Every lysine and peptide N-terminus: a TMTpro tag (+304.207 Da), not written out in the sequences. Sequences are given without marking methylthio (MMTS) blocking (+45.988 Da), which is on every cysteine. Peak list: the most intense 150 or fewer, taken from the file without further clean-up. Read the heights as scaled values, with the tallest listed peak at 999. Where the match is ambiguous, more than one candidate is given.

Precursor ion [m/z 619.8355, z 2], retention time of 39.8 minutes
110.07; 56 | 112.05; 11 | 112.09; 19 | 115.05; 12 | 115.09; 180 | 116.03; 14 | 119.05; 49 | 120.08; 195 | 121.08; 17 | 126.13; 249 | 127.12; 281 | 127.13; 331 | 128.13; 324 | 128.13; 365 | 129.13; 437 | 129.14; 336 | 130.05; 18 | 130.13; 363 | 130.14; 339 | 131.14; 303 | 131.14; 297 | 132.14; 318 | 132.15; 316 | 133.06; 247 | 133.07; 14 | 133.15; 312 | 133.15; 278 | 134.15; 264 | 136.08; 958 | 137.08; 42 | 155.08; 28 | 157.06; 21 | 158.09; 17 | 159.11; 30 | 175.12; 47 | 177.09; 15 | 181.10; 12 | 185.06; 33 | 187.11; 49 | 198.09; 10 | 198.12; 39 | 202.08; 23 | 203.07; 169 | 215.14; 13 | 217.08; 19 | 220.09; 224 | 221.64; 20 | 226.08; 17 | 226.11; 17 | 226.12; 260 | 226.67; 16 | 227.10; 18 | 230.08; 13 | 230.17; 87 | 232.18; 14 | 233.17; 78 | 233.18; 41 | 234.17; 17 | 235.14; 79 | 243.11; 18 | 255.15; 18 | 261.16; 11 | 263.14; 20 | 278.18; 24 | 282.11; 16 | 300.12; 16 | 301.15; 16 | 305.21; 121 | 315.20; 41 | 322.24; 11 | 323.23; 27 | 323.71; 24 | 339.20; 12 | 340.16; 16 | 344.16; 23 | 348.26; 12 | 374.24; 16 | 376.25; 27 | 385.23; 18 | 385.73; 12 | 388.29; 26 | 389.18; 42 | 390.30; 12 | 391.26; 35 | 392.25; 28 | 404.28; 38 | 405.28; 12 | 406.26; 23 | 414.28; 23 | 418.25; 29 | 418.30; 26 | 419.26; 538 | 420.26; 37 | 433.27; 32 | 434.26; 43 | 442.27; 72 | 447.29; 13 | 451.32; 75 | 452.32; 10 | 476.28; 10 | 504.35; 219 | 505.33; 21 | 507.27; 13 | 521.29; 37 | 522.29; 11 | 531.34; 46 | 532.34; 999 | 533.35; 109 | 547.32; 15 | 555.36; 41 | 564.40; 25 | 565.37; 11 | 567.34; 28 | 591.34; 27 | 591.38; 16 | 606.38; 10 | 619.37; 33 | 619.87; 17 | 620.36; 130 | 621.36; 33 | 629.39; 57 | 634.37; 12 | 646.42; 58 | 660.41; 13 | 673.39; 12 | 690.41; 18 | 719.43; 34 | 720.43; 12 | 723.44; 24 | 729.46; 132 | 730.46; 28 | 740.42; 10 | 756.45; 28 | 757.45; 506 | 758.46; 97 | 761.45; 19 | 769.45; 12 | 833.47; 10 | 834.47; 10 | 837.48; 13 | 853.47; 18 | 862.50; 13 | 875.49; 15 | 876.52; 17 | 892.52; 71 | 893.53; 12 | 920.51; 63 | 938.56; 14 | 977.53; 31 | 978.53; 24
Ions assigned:
y2 220.09
b1 419.26
b2 532.34
b3 629.39
b4 757.45
b5 920.51
y1-18 115.05
y1-17 116.03
y2-18 202.08
y2-17 203.07
y3-18 301.15
b4-17 740.42
a1 391.26
a2 504.35
a4 729.46
a5 892.52
int VS-28 159.11
int VS 187.11
int PQ-28 198.12
int PQ 226.12
int YV-28 235.14
int YV 263.14
int LPQ 339.20
int PQY 389.18
Imm-Y 136.08
whole tag 305.21
reporter ion 126.13
reporter ion 127.12
reporter ion 127.13
reporter ion 128.13
reporter ion 128.13
reporter ion 129.13
reporter ion 129.14
reporter ion 130.13
reporter ion 130.14
reporter ion 131.14
reporter ion 131.14
reporter ion 132.14
reporter ion 132.15
reporter ion 133.15
reporter ion 133.15
reporter ion 134.15
Imm-Y isotope 137.08
b1 isotope 420.26
b2 isotope 533.35
a4 isotope 730.46
b4 isotope 758.46
a5 isotope 893.53
Peptide candidates:
  NLPQYVSN	probable
Mods: only the fixed ones | Precursor error: -5.1 ppm | From protein: Non-POU domain-containing octamer-binding protein (NONO, Q15233) | Position in protein: 154-161 | Organism: Homo sapiens | Observed mass: 1237.656 Da | Termini: one end was not made by the enzyme

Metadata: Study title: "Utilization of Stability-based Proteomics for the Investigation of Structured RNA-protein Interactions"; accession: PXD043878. The sample analysed here came from Homo sapiens. Sample details: strain: LNCaP; material: nuclear lysate. The protein sample was treated with trypsin for digestion. Instrument and fragmentation method: Orbitrap Exploris 480, HCD.